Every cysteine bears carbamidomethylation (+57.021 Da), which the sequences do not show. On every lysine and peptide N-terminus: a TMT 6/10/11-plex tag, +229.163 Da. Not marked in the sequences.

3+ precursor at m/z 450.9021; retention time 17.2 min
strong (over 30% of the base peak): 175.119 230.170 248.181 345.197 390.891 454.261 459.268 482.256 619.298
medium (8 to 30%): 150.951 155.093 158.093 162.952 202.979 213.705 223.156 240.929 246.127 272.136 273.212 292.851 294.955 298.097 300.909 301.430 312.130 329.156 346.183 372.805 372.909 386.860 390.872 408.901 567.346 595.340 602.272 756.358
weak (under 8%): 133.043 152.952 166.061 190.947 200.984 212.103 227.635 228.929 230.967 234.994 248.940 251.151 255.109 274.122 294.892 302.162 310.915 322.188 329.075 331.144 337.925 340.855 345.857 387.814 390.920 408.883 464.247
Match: DHIHCLGNR (confident, 99%)
Modifications: only the fixed ones | Elemental formula: C53[13C]4H92N19[15N]O16S | Monoisotopic mass: 1349.6825 Da | Share of listed intensity explained: 55% | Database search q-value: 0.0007 | From protein: TM2 domain-containing protein 3 (Tm2d3, Q8BJ83) | Position in protein: 176-184 | Protein's organism: Mus musculus | Precursor neutral mass: 1349.684 Da
Fragment annotation: 133.04 [immonium C(cam)]; 158.09 [y1-NH3]; 175.12 [y1]; 223.16 [int. HI-CO]; 230.17 [whole tag]; 246.13 [int. CL-CO]; 251.15 [int. HI]; 272.14 [y2-NH3]; 274.12 [int. CL]; 298.10 [int. HC]; 329.16 [y3-NH3]; 331.14 [int. CLG]; 345.20 [b1]; 346.18 [y3]; 454.26 [a2]; 459.27 [y4]; 464.25 [b2-H2O]; 482.26 [b2]; 567.35 [a3]; 595.34 [b3]; 602.27 [y5-NH3]; 619.30 [y5]; 756.36 [y6]

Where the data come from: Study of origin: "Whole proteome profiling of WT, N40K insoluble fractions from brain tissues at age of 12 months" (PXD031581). Species sampled: Mus musculus. Recorded for this sample: run type: fraction series; material: hippocampus; time: 12 months of age; extract: RIPA-insoluble fraction (8 M urea, 2% SDS); tmt mix: wild type and N40K transgenic; fraction: 35. Protein cleavage by trypsin. Instrument used: Q Exactive HF. Fragmentation used: HCD.